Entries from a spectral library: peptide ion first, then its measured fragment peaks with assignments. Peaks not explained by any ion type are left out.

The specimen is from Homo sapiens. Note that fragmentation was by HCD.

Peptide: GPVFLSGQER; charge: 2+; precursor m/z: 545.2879
1) 120.081=18 = immonium F
2) 127.086=27 = a2
3) 155.081=60 = b2
4) 169.133=8 = internal PV-28
5) 175.119=13 = y1
6) 197.129=5 = internal PV
7) 226.154=18 = a3
8) 236.138=5 = b3-18
9) 254.149=28 = b3
10) 373.223=15 = a4
11) 401.219=8 = b4
12) 486.308=6 = a5
13) 489.240=20 = y4
14) 514.299=5 = b5
15) 559.248=3 = y5-17
16) 576.273=77 = y5
17) 671.352=3 = y6-18
18) 689.356=69 = y6
19) 819.405=3 = y7-17
20) 836.424=100 = y7
21) 935.493=28 = y8
ID confidence: 99%

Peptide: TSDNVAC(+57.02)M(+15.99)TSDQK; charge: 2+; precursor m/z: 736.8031
1) 147.113=10 = y1
2) 161.092=20 = a2
3) 171.076=11 = b2-18
4) 189.087=23 = b2
5) 230.078=17 = internal DN
6) 258.145=5 = y2-17
7) 275.173=16 = y2
8) 286.104=17 = b3-18
9) 304.114=19 = b3
10) 317.111=10 = internal SDN
11) 329.147=10 = internal DNV
12) 390.200=8 = y3
13) 400.149=8 = b4-18
14) 416.180=7 = internal SDNV
15) 418.155=29 = b4
16) 477.234=15 = y4
17) 489.233=14 = a5
18) 500.206=10 = b5-17
19) 517.224=25 = b5
20) 578.283=16 = y5
21) 661.317=7 = y6-64
22) 725.319=11 = y6
23) 728.302=5 = precursor-17^2+
24) 885.339=36 = y7
25) 892.382=38 = y8-64
26) 956.380=100 = y8
27) 1055.467=12 = y9
28) 1169.515=9 = y10
ID confidence: 99%

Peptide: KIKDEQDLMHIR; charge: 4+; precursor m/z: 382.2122
1) 110.072=4 = immonium H
2) 175.120=3 = y1
3) 213.136=6 = y3^2+
4) 234.646=2 = b4-17^2+
5) 242.188=1 = b2
6) 278.657=1 = y4^2+
7) 288.205=9 = y2
8) 335.199=3 = y5^2+
9) 377.707=2 = precursor-18^4+
10) 377.955=100 = precursor-17^4+
11) 378.206=79 = precursor-17^4+ iso1
12) 392.712=5 = y6^2+
13) 420.711=4 = b7-17^2+
14) 425.264=13 = y3
15) 428.887=5 = y10^3+
16) 429.223=7 = b7^2+
17) 447.736=2 = y7-18^2+
18) 448.231=4 = y7-17^2+
19) 456.741=1 = y7^2+
20) 466.582=17 = y11^3+
21) 477.252=2 = b8-17^2+
22) 512.261=2 = y8-18^2+
23) 556.307=4 = y4
24) 578.779=6 = y9^2+
25) 642.827=3 = y10^2+
ID confidence: 99%